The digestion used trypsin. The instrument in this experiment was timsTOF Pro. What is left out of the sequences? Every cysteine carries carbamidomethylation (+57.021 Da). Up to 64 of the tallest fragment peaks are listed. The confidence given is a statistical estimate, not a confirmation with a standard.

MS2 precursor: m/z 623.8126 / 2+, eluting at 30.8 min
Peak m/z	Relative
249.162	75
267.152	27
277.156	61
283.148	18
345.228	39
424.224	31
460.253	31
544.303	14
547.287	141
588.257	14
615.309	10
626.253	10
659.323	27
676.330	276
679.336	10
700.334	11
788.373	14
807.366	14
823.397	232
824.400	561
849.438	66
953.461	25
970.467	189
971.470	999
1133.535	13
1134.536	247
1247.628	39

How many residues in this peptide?
Length: 10 residues.

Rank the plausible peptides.
IYFFESDVAR, secure, 99%

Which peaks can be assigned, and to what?
y(3) at 345.228, y(4) at 460.253, y(5) at 547.287, y(6) at 676.330, y(7) at 823.397, y(8) at 970.467, y(9) at 1133.535, b(2) at 277.156, b(3) at 424.224, b(5) at 700.334, a(2) at 249.162

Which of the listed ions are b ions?
b2, b3 and b5.

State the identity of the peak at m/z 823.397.
m/z 823.397: y(7), the last 7 residues (FESDVAR), charge 1+.